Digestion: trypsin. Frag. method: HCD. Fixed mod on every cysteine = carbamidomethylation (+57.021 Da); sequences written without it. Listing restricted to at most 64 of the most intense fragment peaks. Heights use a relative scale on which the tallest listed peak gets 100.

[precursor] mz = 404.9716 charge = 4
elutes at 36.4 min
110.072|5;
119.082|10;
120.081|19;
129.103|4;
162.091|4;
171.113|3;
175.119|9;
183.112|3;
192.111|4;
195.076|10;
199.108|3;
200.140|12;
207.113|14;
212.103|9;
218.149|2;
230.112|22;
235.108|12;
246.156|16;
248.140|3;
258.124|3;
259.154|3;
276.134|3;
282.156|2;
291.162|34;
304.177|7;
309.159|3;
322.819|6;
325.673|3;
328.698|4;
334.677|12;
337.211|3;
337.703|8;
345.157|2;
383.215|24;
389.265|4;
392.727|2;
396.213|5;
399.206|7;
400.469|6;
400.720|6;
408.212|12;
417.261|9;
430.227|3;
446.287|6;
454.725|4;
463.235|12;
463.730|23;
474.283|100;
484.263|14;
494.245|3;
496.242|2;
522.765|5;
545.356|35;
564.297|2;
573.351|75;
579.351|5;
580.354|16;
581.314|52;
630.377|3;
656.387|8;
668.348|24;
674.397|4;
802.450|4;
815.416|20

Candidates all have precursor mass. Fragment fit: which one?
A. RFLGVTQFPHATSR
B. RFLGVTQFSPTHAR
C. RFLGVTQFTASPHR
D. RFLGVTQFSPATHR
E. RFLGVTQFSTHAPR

Choice B (RFLGVTQFSPTHAR). Ion types: b and y; matched: 13 for A, 20 for B, 13 for C, 18 for D and 15 for E.

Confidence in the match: 99%
Labelled peaks: 175.119 y1 | 246.156 y2 | 383.215 y3 | 192.111 y3++ | 484.263 y4 | 162.091 y4+++ | 581.314 y5 | 291.162 y5++ | 668.348 y6 | 334.677 y6++ | 815.416 y7 | 408.212 y7++ | 522.765 y9++ | 304.177 b2 | 417.261 b3 | 474.283 b4 | 573.351 b5 | 674.397 b6 | 337.703 b6++ | 802.450 b7 | 282.156 y5-H2O++ | 325.673 y6-H2O++ | 399.206 y7-H2O++ | 463.235 y8-H2O++ | 463.730 y8-NH3++ | 656.387 b6-H2O | 328.698 b6-H2O++ | 392.727 b7-H2O++ | 389.265 a3 | 446.287 a4 | 545.356 a5 | 400.469 p-H2O++++ | 400.720 p-NH3++++ | 171.113 int. LG | 199.108 int. PT | 207.113 int. FS-CO | 212.103 int. TQ-H2O | 230.112 int. TQ | 235.108 int. FS | 248.140 int. QF-CO | 276.134 int. QF | 110.072 immonium H | 120.081 immonium F